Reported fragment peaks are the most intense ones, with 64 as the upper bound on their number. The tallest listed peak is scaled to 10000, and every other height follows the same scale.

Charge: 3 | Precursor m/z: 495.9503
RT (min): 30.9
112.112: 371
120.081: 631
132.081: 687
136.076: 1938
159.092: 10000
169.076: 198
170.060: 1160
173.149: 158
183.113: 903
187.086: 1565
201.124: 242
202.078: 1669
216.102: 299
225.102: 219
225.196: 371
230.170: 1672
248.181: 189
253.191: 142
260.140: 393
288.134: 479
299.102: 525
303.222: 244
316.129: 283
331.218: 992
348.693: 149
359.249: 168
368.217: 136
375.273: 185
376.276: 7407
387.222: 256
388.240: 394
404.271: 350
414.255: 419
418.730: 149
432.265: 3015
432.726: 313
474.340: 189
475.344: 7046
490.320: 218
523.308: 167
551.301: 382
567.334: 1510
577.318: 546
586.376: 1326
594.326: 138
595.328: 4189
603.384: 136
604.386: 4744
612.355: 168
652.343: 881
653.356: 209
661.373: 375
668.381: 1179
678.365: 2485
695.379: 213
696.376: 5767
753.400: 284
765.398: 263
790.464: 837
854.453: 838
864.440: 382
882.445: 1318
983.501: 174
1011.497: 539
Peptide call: [TMT6plex]-TTYTWEVK[TMT6plex]
Chance of being right: 99%
Chemical formula: C64[13C]8H110N12[15N]2O19; Theoretical neutral mass: 1484.8281 Da; Precursor mass error: +0.7 ppm; Explained intensity: 78%
Marked peaks: y(1) 376.276, y(2) 475.344, y(3) 604.386, y(4) 790.464, b(1) 331.218, b(2) 432.265, b(3) 595.328, b(4) 696.376, b(6) 1011.497, y(1)-17 359.249, y(3)-18 586.376, y(4)-17(2+) 387.222, b(2)-18 414.255, b(3)-18 577.318, b(4)-18 678.365, b(5)-18 864.440, a(1) 303.222, a(2) 404.271, a(3) 567.334, a(4) 668.381, a(6) 983.501, int. TW-28 260.140, int. TW 288.134, int. WE 316.129, Imm-Y 136.076, Imm-W 159.092, cleaved tag 230.170

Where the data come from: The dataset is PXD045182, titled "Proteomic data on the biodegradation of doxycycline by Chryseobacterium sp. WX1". Organism: Chryseobacterium sp. P567. The sample: strain: WX1; material: cells; time: 24 h; medium: doxycycline degradation medium. The enzyme used for digestion was trypsin. Mass spectrometer Orbitrap Exploris 480, fragmentation HCD.